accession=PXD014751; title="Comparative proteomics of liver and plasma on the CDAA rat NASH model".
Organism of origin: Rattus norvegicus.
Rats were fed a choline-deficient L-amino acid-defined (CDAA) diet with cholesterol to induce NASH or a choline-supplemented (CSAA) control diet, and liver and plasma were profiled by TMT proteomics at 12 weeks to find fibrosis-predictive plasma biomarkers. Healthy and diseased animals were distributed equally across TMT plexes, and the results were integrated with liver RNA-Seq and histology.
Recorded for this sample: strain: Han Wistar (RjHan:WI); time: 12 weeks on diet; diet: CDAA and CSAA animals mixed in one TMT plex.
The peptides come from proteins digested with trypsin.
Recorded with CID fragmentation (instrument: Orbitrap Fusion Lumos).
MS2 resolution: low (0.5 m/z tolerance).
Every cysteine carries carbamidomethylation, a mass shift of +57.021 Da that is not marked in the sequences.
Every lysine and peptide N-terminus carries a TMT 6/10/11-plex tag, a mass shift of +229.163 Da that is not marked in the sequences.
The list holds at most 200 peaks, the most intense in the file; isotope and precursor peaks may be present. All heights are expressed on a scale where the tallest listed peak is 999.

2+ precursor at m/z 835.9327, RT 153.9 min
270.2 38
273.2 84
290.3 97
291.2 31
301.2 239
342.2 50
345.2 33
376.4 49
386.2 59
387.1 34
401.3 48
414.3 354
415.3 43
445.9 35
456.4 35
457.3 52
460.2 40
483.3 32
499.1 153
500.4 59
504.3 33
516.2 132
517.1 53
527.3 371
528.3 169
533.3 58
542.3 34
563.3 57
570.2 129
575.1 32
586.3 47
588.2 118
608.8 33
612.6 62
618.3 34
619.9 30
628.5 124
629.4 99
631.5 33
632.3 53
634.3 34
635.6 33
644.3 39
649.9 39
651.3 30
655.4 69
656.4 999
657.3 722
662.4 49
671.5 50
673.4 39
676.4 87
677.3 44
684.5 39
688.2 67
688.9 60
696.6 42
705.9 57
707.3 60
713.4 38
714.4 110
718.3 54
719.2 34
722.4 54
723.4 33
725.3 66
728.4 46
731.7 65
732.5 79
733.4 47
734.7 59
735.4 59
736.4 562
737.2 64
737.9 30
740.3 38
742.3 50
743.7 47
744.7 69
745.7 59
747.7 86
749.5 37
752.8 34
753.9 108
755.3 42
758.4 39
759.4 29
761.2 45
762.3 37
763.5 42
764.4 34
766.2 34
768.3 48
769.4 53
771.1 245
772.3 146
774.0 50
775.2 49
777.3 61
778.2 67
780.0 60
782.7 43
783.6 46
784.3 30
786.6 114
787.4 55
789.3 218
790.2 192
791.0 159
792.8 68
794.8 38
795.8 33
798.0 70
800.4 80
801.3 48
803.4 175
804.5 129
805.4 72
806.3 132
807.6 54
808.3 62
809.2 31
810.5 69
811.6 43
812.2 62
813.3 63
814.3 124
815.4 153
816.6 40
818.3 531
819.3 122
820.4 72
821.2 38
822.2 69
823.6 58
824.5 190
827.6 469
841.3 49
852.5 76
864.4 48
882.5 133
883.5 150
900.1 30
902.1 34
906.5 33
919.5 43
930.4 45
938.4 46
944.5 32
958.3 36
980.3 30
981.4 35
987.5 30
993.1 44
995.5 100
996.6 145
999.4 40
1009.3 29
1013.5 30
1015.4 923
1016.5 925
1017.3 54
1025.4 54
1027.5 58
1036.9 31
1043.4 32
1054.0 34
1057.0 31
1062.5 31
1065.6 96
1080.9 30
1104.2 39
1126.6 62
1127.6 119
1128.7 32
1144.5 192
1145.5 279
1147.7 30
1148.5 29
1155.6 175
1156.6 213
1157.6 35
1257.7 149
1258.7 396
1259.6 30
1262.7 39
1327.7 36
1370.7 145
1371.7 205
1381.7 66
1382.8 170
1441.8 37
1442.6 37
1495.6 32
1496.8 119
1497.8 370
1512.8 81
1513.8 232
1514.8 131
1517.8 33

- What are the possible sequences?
  - ALLEPELCPEDR (prob. 99%)

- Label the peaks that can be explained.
  273.2 -> a1, 301.2 -> b1, 414.3 -> b2, 415.3 -> b2 isotope, 499.1 -> y4-NH3, 516.2 -> y4, 517.1 -> y4 isotope, 527.3 -> b3, 528.3 -> b3 isotope, 628.5 -> a4, 656.4 -> b4, 676.4 -> y5, 677.3 -> y5 isotope, 735.4 -> b5-H2O, 789.3 -> y6, 864.4 -> b6-H2O, 882.5 -> b6, 995.5 -> b7, 1015.4 -> y8, 1127.6 -> a8, 1144.5 -> y9, 1155.6 -> b8, 1257.7 -> y10, 1370.7 -> y11, 1381.7 -> b10, 1496.8 -> b11